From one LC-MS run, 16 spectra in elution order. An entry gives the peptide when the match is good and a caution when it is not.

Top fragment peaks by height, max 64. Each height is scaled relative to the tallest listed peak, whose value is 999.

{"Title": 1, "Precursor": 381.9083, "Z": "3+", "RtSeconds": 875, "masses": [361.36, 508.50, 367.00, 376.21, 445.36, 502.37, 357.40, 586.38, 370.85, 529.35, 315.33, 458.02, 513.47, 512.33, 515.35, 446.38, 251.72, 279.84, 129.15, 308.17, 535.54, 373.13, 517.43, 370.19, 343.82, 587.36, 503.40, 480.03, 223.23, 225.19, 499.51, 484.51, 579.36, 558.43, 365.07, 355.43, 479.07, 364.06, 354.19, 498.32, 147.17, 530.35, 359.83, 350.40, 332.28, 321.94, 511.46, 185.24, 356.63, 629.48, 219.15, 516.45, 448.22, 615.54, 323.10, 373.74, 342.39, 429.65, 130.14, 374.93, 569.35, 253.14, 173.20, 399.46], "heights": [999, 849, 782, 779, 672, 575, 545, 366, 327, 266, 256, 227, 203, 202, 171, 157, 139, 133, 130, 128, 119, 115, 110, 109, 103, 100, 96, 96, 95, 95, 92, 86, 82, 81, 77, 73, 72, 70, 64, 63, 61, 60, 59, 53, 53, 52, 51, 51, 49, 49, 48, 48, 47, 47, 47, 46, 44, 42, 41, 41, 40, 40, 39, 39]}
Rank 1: KTVEALGLK[Carbamidomethyl]K
ID confidence: likely, 75%
Next best: KTVE[Carbamidomethyl]ALGLKK - long shot, 10%
Precursor neutral mass: 1142.703 Da
Ion assignments, assuming the first: y1 (147.17) | y2 (332.28) | y3 (445.36) | y3++ (223.23) | y4 (502.37) | y4++ (251.72) | y5 (615.54) | y5++ (308.17) | y6++ (343.82) | y8++ (458.02) | y9++ (508.50) | b5 (529.35) | b7++ (350.40) | y1-H2O (129.15) | y2-NH3 (315.33) | b9++ or y9-H2O++ (499.51) | precursor-H2O+++ (376.21) | y3 13C (446.38) | y4 13C (503.40) | b5 13C (530.35)

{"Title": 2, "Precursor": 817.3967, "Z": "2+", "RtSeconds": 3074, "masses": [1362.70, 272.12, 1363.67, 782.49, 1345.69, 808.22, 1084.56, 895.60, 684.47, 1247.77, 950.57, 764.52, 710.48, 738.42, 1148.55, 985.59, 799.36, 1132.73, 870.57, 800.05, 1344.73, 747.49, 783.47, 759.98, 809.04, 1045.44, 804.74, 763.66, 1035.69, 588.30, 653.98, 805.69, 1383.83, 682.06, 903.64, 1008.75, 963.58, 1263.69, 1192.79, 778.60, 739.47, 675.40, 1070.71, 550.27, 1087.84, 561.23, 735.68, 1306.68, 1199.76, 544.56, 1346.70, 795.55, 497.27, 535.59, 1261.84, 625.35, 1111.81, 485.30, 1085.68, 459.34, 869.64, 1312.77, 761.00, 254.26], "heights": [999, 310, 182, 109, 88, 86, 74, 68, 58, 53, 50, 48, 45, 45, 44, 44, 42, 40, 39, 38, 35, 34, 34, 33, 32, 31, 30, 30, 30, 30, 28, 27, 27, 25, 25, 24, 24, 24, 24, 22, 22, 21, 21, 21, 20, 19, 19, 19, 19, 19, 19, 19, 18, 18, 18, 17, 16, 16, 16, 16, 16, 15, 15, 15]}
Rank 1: DVLNNDK[Carbamidomethyl]EVYDPR
ID confidence: toss-up, 45%
Next best: DVLNNDKE[Carbamidomethyl]VYDPR - long shot, 30%
Precursor neutral mass: 1632.779 Da
Ion assignments, assuming the first: y2 (272.12) | y4 (550.27) | y6 (778.60) | y7 (963.58) | y9 (1192.79) | y10++ (653.98) | y11++ (710.48) | y12++ (759.98) | b8 (985.59) | b9 (1084.56) | b10 (1247.77) | b11 (1362.70) | b11-H2O (1344.73) | b11-NH3 (1345.69) | precursor-H2O++ (808.22) | b9 13C (1085.68) | b11-NH3 13C (1346.70) | b11 13C (1363.67)

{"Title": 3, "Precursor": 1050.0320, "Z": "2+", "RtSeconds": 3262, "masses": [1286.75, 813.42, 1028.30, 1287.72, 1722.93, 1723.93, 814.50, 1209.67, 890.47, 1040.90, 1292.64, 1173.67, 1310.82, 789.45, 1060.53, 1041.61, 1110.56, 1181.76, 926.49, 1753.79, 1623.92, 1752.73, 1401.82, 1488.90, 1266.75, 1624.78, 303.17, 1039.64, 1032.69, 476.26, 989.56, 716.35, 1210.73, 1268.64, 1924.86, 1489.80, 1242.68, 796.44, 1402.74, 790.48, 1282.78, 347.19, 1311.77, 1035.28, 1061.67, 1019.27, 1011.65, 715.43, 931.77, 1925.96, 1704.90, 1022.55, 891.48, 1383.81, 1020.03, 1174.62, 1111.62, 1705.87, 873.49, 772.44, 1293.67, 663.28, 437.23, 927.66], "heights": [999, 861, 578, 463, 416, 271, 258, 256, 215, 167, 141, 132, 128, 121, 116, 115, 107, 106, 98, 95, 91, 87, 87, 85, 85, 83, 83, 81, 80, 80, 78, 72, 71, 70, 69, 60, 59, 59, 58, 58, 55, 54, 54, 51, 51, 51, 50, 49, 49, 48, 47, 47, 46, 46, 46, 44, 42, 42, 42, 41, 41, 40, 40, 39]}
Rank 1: [Carbamidomethyl]-YRPHSDIIAVTPSEETAR
ID confidence: likely, 70%
Precursor neutral mass: 2098.049 Da
Ion assignments: y3 (347.19) | y4 (476.26) | y7 (789.45) | y8 (890.47) | y9 (989.56) | y10 (1060.53) | y11 (1173.67) | y12 (1286.75) | y13 (1401.82) | y14 (1488.90) | y16 (1722.93) | b6 (813.42) | b7 (926.49) | b8 (1039.64) | b9 (1110.56) | b10 (1209.67) | b11 (1310.82) | b14 (1623.92) | b17 (1924.86) | y7-NH3 (772.44) | y8-NH3 (873.49) | y12-H2O (1268.64) | y13-H2O (1383.81) | y16-H2O (1704.90) | b6-NH3 (796.44) | b8-NH3 (1022.55) | b11-H2O (1292.64) | a8 (1011.65) | a10 (1181.76) | a11 (1282.78) | precursor-H2O++ (1040.90) | y7 13C (790.48) | b6 13C (814.50) | y8 13C (891.48) | b7 13C (927.66) | y10 13C (1061.67) | b9 13C (1111.62) | y11 13C (1174.62) | b10 13C (1210.73) | y12 13C (1287.72) | b11 13C (1311.77) | y13 13C (1402.74) | y14 13C (1489.80) | b14 13C (1624.78) | y16 13C (1723.93) | b17 13C (1925.96)

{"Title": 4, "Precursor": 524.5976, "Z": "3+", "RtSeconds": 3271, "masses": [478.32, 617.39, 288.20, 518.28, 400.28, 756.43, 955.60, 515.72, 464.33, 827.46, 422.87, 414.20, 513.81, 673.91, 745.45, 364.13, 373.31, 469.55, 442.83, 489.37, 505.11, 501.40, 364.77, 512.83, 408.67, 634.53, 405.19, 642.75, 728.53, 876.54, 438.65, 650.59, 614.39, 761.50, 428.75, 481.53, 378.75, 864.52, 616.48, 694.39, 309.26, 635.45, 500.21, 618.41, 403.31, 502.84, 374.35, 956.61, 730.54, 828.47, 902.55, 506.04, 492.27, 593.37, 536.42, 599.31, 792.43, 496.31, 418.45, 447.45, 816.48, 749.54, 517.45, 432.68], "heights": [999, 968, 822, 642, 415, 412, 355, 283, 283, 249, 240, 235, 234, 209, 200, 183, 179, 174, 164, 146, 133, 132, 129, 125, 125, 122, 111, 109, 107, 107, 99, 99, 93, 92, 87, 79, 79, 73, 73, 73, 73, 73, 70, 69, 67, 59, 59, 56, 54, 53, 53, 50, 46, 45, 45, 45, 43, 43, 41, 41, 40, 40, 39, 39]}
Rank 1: AVHDLGYAQVN[Deamidated]DIR
ID confidence: near certain, 98%
Mods: deamidation on N11
Molecular formula: C68H106N20O23
Calculated monoisotopic mass: 1570.7740 Da
Precursor mass error: -1.9 ppm
Precursor neutral mass: 1570.771 Da
Ion assignments: y2 (288.20) | y3 (403.31) | y4 (518.28) | y5 (617.39) | y5++ (309.26) | y6 (745.45) | y6++ (373.31) | y7 (816.48) | y7++ (408.67) | b5 (536.42) | b6 (593.37) | b7 (756.43) | b7++ (378.75) | b8 (827.46) | b8++ (414.20) | b9 (955.60) | b9++ (478.32) | b12++ (642.75) | b4-H2O or b8-H2O++ (405.19) | y5 13C (618.41) | b8 13C (828.47) | b9 13C (956.61)

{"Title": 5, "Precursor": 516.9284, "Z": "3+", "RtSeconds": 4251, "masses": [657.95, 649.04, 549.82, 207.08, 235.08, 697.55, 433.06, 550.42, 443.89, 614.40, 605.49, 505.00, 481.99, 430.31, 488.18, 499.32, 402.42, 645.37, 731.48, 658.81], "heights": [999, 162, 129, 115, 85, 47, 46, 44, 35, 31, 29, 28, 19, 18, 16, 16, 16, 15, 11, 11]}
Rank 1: SFSEPDASK[Carbamidomethyl]LPWK
ID confidence: likely, 65%
Precursor neutral mass: 1547.763 Da
Ion assignments: y7++ (443.89) | y9++ (549.82) | y10++ (614.40) | y11++ (657.95) | b2 (235.08) | y10-H2O++ (605.49) | y11-H2O++ (649.04) | a2 (207.08)

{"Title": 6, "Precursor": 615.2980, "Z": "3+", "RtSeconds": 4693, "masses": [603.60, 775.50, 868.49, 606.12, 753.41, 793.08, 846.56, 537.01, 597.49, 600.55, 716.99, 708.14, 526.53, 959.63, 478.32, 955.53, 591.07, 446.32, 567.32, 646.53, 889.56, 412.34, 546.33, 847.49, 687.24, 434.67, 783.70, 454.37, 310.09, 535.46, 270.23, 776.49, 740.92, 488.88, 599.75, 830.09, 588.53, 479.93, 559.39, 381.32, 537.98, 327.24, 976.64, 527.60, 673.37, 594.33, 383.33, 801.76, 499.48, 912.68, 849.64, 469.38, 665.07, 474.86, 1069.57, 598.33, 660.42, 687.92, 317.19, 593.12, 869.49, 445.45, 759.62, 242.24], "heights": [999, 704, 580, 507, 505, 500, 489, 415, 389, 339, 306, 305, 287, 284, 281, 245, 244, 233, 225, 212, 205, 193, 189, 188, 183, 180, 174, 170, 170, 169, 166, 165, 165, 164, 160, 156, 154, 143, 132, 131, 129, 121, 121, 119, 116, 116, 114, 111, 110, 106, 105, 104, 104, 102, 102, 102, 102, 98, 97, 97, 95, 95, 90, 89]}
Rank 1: LKGISFENSN[Deamidated]GEWAYK
ID confidence: near certain, 99%
Mods: deamidation on N10
Molecular formula: C84H122N20O27
Calculated monoisotopic mass: 1842.8788 Da
Precursor mass error: -3.6 ppm
Precursor neutral mass: 1842.872 Da
Ion assignments: y3 (381.32) | y4 (567.32) | y6 (753.41) | y7 (868.49) | y8 (955.53) | y8++ (478.32) | y9 (1069.57) | y9++ (535.46) | y10++ (599.75) | y11++ (673.37) | y12++ (716.99) | b2 (242.24) | b4 (412.34) | b5 (499.48) | b6 (646.53) | b7 (775.50) | b8 (889.56) | b8++ (445.45) | b9 (976.64) | b9++ (488.88) | b10++ (546.33) | b15++ (849.64) | y14-H2O++ (793.08) | b9-H2O++ (479.93) | b7 13C (776.49) | y7 13C (869.49)

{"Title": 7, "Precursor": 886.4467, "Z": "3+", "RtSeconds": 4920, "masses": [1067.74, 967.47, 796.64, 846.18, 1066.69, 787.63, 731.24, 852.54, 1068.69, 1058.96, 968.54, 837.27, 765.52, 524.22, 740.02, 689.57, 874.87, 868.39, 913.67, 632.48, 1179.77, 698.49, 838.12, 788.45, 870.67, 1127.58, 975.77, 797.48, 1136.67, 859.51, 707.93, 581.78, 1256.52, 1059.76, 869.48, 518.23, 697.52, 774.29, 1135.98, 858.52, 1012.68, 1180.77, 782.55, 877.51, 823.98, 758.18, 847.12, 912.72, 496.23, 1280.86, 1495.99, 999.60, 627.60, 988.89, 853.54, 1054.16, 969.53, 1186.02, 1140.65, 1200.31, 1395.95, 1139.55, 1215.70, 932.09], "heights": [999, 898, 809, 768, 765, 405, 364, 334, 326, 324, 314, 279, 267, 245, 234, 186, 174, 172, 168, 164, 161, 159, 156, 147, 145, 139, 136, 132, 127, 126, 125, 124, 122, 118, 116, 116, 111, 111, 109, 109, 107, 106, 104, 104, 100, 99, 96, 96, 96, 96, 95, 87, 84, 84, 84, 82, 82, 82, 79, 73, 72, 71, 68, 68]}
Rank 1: GMVVHPSPGHYTNTLVN[Deamidated]GLMYQIK
ID confidence: near certain, 98%
Mods: deamidation on N17
Molecular formula: C119H185N31O34S2
Calculated monoisotopic mass: 2656.3142 Da
Precursor mass error: +1.5 ppm
Precursor neutral mass: 2656.318 Da
Ion assignments: y7 (852.54) | y8 (967.47) | y9 (1066.69) | y10 (1179.77) | y11 (1280.86) | y13 (1495.99) | y17++ (975.77) | y19++ (1067.74) | y21++ (1186.02) | y22+++ (823.98) | b5 (524.22) | b10 (999.60) | b12++ (632.48) | b15++ (796.64) | b16++ (846.18) | b18++ (932.09) | b19++ (988.89) | b20++ (1054.16) | b23++ (1256.52) | b21++ or y20++ (1135.98) | y7 13C (853.54) | y8 13C (968.54) | y10 13C (1180.77)

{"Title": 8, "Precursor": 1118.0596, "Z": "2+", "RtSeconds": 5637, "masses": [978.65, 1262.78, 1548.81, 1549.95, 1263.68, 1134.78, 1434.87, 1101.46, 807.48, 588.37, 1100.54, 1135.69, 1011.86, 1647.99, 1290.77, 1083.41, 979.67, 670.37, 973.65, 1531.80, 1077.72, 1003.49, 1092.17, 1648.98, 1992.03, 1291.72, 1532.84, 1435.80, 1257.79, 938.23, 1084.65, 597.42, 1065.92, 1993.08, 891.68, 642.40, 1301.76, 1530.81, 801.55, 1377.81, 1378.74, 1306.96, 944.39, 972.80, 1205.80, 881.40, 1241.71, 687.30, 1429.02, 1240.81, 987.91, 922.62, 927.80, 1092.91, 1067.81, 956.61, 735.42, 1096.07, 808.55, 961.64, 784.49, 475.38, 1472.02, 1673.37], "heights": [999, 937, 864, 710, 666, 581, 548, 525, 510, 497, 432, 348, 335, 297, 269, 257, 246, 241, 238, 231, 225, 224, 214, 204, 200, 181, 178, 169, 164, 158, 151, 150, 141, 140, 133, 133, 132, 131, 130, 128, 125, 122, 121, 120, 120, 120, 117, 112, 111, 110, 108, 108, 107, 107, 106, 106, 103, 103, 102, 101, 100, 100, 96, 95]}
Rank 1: [Carbamidomethyl]-GVFNLVNGDGAGVGNPLSEHPK
ID confidence: toss-up, 60%
Precursor neutral mass: 2234.105 Da
Ion assignments: y5 (597.42) | y7 (807.48) | y9 (978.65) | y10 (1077.72) | y11 (1134.78) | y12 (1205.80) | y13 (1262.78) | y14 (1377.81) | y15 (1434.87) | y16 (1548.81) | y17 (1647.99) | y18++ (881.40) | y19++ (938.23) | y20++ (1011.86) | b4 (475.38) | b5 (588.37) | b6 (687.30) | b7 (801.55) | b9 (973.65) | b11 (1101.46) | b13 (1257.79) | b15 (1429.02) | b20 (1992.03) | y9-NH3 (961.64) | y16-H2O (1530.81) | y16-NH3 (1531.80) | b6-NH3 (670.37) | b7-NH3 (784.49) | b9-NH3 (956.61) | b13-NH3 (1240.81) | y7 13C (808.55) | y9 13C (979.67) | y11 13C (1135.69) | y13 13C (1263.68) | y14 13C (1378.74) | y15 13C (1435.80) | y16-NH3 13C (1532.84) | y16 13C (1549.95) | y17 13C (1648.98) | b20 13C (1993.08)

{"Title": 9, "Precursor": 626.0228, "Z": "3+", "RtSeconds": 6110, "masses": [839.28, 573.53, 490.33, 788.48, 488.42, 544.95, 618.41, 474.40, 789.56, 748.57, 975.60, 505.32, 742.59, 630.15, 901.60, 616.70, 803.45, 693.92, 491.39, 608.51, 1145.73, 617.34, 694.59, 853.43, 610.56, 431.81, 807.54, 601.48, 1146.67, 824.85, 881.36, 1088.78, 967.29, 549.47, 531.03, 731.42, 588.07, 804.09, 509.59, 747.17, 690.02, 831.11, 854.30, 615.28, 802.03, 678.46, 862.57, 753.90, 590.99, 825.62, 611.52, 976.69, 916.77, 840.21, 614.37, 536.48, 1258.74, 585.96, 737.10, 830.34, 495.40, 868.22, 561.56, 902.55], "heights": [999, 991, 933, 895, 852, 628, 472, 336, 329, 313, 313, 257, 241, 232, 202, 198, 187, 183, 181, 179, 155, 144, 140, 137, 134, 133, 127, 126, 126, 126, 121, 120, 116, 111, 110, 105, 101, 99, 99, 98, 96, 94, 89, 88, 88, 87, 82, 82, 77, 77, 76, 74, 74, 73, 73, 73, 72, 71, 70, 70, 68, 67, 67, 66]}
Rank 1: [Carbamidomethyl]-AAAVQIHNLLGIQPFAR
ID confidence: toss-up, 55%
Precursor neutral mass: 1875.047 Da
Ion assignments: y4 (490.33) | y5 (618.41) | y7 (788.48) | y8 (901.60) | y12++ (690.02) | y13++ (753.90) | y14++ (803.45) | y15++ (839.28) | b7 (748.57) | b8 (862.57) | b8++ (431.81) | b9 (975.60) | b9++ (488.42) | b10 (1088.78) | b10++ (544.95) | b11 (1145.73) | b11++ (573.53) | b12 (1258.74) | b12++ (630.15) | b13++ (693.92) | b14++ (742.59) | y6 or b7-NH3 (731.42) | y4 13C (491.39) | y7 13C (789.56) | y8 13C (902.55) | b9 13C (976.69) | b11 13C (1146.67)

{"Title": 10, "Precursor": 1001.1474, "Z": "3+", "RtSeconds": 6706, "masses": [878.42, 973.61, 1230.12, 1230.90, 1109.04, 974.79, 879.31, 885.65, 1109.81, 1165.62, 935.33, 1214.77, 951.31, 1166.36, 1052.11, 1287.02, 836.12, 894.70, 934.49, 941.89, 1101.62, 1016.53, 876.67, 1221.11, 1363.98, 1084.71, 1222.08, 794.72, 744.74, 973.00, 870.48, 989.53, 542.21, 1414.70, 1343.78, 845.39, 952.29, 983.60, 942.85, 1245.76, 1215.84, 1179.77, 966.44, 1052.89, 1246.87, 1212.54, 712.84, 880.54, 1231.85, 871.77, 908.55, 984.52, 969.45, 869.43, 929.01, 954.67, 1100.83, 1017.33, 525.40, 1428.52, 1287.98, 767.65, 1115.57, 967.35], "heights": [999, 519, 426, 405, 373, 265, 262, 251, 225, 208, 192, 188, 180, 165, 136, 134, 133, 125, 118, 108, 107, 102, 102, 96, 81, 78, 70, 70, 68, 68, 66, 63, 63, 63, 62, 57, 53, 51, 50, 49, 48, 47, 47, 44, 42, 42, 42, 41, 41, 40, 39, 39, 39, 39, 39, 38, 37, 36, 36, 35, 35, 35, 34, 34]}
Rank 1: NN[Deamidated]AGTGHAALC[Carbamidomethyl]ELNYTVLQPDGSIDIEK
ID confidence: toss-up, 40%
Next best: N[Deamidated]NAGTGHAALC[Carbamidomethyl]ELNYTVLQPDGSIDIEK - long shot, 30%; NNAGTGHAALC[Carbamidomethyl]ELN[Deamidated]YTVLQPDGSIDIEK - long shot, 5%
Precursor neutral mass: 3000.420 Da
Ion assignments, assuming the first: y8 (876.67) | y9 (973.61) | y10 (1101.62) | y11 (1214.77) | b10 (908.55) | b14++ (712.84) | b15++ (794.72) | b17++ (894.70) | b18++ (951.31) | b26++ (1363.98) | b27++ (1428.52) | y10-NH3 (1084.71) | y21-H2O++ (1166.36) | b16-H2O++ (836.12) | b17-H2O++ (885.65) | y9 13C (974.79) | y11 13C (1215.84)

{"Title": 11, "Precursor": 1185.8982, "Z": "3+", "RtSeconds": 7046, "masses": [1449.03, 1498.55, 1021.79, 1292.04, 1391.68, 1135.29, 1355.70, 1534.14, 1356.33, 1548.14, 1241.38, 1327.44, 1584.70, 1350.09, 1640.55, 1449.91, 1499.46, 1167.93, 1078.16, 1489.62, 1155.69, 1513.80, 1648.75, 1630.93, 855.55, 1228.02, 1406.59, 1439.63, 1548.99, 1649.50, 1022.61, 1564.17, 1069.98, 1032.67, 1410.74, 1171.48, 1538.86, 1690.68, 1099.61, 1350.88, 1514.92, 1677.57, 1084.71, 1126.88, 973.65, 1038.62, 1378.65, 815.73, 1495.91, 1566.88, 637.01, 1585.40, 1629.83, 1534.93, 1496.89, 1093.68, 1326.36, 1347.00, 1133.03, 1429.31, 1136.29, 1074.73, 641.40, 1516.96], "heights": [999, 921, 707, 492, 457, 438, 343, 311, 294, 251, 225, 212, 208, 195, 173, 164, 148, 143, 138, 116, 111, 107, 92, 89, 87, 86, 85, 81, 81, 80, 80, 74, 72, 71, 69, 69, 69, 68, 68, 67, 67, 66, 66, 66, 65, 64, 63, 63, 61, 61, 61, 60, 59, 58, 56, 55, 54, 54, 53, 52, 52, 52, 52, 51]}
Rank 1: C[Carbamidomethyl]VQTAVDAGATVIN[Deamidated]IPDTVGYSYHDEYAHIFK
ID confidence: toss-up, 45%
Precursor neutral mass: 3554.673 Da
Ion assignments: y13 (1629.83) | y17++ (1021.79) | y18++ (1078.16) | y19++ (1135.29) | y21++ (1241.38) | y22++ (1292.04) | y23++ (1327.44) | y24++ (1356.33) | y25++ (1391.68) | y26++ (1449.03) | y27++ (1498.55) | y28++ (1534.14) | y29++ (1584.70) | y30++ (1648.75) | y27-H2O++ (1489.62) | b6-H2O (641.40) | b12-H2O (1155.69)

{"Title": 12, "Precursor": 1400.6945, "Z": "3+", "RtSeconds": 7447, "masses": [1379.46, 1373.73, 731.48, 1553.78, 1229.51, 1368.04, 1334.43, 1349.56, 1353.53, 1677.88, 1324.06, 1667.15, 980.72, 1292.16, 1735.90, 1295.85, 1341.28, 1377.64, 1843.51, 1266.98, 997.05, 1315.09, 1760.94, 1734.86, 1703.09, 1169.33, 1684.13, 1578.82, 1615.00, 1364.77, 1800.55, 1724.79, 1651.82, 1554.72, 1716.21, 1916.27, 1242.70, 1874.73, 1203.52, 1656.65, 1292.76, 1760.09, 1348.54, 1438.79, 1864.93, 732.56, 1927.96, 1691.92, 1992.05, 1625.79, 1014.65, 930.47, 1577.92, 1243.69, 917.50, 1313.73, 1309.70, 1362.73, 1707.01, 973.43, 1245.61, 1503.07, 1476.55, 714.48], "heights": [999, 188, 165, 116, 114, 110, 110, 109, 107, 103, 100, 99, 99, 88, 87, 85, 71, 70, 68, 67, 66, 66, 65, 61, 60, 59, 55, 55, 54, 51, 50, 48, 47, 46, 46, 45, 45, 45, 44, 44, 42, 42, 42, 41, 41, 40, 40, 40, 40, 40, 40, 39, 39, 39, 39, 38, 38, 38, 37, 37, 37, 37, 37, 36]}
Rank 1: VTNSITHNISQNEDKISQVVQWSN[Deamidated]VAM[Oxidation]EIADKWQNR
ID confidence: toss-up, 45%
Next best: VTNSITHNISQNEDKISQVVQWSNVAM[Oxidation]EIADKWQNR via the M+1 peak - long shot, 15%; VTNSITHNISQNEDKISQVVQ[Deamidated]WSNVAM[Oxidation]EIADKWQNR - long shot, 10%; VTNSITHNISQNEDKISQ[Deamidated]VVQWSNVAM[Oxidation]EIADKWQNR - long shot, 10%
Precursor neutral mass: 4199.062 Da
Ion assignments, assuming the first: y5 (731.48) | y7 (917.50) | y11 (1377.64) | y22++ (1324.06) | y28++ (1667.15) | y31++ (1843.51) | y31+++ (1229.51) | y34+++ (1334.43) | y35+++ (1368.04) | b9 (980.72) | b12 (1309.70) | b13 (1438.79) | b14 (1553.78) | b24++ (1362.73) | b30++ (1677.88) | y5-NH3 (714.48) | b12-NH3 (1292.76) | y5 13C (732.56) | b14 13C (1554.72)

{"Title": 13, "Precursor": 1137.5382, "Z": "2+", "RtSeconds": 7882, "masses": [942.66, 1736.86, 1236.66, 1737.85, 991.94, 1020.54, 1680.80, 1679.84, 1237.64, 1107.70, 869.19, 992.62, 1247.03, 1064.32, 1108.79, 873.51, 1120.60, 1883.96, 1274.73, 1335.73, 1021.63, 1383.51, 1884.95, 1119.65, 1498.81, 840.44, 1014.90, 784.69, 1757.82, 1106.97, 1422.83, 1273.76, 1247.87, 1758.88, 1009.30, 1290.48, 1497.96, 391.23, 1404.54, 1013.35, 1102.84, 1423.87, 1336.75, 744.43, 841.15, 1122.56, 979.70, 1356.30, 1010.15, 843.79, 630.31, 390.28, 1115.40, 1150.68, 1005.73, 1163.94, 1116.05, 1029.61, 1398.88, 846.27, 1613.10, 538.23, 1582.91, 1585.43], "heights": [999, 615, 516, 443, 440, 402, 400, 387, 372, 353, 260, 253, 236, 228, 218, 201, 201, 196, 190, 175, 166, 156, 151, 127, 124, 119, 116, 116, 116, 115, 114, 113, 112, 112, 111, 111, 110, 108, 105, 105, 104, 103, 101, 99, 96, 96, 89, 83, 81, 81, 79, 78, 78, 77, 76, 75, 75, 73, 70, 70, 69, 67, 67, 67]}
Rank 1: [Carbamidomethyl]-SFVFGPC[Carbamidomethyl]SVESFEQVEAVAK
ID confidence: toss-up, 45%
Precursor neutral mass: 2273.062 Da
Ion assignments: y7 (744.43) | y8 (873.51) | y9 (1020.54) | y10 (1107.70) | y11 (1236.66) | y12 (1335.73) | y13 (1422.83) | y14 (1582.91) | y15 (1679.84) | y15++ (840.44) | y16 (1736.86) | y16++ (869.19) | y17 (1883.96) | y17++ (942.66) | y18++ (991.94) | b3 (391.23) | b4 (538.23) | b15 (1757.82) | y9 13C (1021.63) | y10 13C (1108.79) | y11 13C (1237.64) | y12 13C (1336.75) | y13 13C (1423.87) | y15 13C (1680.80) | y16 13C (1737.85) | b15 13C (1758.88) | y17 13C (1884.95)

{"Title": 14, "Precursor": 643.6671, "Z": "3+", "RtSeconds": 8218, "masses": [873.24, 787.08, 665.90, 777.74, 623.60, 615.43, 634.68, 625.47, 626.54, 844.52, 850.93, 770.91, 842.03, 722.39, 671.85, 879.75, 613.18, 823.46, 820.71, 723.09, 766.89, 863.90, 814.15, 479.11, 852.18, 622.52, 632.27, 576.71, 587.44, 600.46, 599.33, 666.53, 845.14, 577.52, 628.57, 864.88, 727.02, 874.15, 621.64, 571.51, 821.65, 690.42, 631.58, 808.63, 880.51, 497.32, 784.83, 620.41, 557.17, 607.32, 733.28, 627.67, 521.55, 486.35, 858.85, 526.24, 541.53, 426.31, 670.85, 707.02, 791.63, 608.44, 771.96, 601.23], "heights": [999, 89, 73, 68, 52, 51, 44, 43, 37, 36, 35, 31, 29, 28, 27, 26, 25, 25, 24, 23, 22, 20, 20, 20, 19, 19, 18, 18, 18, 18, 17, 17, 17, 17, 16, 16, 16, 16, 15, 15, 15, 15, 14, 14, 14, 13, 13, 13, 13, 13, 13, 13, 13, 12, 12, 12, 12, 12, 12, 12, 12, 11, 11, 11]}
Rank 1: AIGDQ[Deamidated]LTC[Carbamidomethyl]IFVDHGLLR
ID confidence: near certain, 98%
Mods: deamidation on Q5 and carbamidomethylation on C8
Molecular formula: C85H137N23O26S
Calculated monoisotopic mass: 1927.9826 Da
Precursor mass error: -1.6 ppm
Precursor neutral mass: 1927.979 Da
Ion assignments: y10++ (615.43) | y11++ (665.90) | y12++ (722.39) | y13++ (787.08) | y14++ (844.52) | y15++ (873.24)

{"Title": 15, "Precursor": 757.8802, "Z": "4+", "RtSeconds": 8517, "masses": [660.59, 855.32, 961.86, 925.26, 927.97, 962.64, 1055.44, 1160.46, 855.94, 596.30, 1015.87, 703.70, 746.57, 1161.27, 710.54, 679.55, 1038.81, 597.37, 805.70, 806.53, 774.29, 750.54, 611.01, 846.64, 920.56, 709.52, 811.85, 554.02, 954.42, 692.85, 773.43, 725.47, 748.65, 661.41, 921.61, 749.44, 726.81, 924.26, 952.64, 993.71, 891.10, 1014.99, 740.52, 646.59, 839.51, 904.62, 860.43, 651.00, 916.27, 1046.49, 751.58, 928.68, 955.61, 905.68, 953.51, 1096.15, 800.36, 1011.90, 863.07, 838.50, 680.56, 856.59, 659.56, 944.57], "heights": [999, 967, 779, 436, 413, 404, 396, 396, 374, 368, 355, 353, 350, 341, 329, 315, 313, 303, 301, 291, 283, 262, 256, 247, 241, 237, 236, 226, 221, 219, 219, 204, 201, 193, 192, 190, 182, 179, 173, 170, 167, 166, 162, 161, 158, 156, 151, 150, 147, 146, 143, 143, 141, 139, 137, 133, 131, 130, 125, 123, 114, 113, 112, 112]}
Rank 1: RPDYIGAFWNVVN[Deamidated]WEKVDELYNATK
ID confidence: toss-up, 45%
Next best: RPDYIGAFWN[Deamidated]VVNWEKVDELYNATK - toss-up, 40%
Precursor neutral mass: 3027.492 Da
Ion assignments, assuming the first: y5 (596.30) | y6 (709.52) | y7 (838.50) | y12++ (748.65) | y13++ (805.70) | y14++ (855.32) | y17++ (1055.44) | y17+++ (703.70) | b7 (773.43) | b8 (920.56) | b9++ (554.02) | b10++ (611.01) | b11++ (660.59) | b15++ (925.26) | b17++ (1038.81) | b18++ (1096.15) | b19++ (1160.46) | b23+++ (927.97) | y16++ or b24+++ (961.86)

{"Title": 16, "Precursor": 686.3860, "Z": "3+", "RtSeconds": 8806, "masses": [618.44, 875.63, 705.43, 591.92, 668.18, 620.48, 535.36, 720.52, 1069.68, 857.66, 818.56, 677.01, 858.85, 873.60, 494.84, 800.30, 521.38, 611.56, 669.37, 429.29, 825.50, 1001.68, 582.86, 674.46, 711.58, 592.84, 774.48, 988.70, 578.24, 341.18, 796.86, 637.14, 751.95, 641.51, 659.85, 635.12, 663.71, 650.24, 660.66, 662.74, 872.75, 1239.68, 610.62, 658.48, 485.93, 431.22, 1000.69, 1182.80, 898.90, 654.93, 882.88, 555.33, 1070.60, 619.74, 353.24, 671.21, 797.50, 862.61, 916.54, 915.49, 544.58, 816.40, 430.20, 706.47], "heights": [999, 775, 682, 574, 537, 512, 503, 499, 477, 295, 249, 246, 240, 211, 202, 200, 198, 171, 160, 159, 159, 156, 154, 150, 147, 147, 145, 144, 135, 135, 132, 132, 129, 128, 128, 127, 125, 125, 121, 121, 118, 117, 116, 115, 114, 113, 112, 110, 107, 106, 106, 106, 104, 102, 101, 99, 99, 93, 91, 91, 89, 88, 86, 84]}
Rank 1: none found
Precursor neutral mass: 2056.136 Da

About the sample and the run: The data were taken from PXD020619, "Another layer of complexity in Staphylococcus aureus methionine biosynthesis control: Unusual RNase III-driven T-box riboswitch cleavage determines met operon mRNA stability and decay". The sample originates from Staphylococcus aureus subsp. aureus str. Newman. Recorded for this sample: strain: Newman; material: cells; medium: chemically defined medium without methionine; treatment: methionine addition after methionine deprivation; dose: 10 mM methionine; time: 240 min after methionine addition; method: Orbitrap Elite, label-free. Protease used: trypsin. Precursor fragmentation: CID. Expect fragment mass errors of up to 0.5 m/z.